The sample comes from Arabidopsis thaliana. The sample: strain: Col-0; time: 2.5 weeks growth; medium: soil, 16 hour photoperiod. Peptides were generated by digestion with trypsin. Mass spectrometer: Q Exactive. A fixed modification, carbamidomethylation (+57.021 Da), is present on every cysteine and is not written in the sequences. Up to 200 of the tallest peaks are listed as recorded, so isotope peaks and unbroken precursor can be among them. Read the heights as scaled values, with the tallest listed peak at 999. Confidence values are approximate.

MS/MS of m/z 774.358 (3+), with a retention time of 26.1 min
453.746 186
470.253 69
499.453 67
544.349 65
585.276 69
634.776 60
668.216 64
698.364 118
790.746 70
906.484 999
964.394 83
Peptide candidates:
#1 NNCEDFALYCKTGLLIM[+15.9949]DK	0.30
#2 other	0.70
Peak annotations: 906.484 [y8], 453.746 [y8^2+], 964.394 [b8]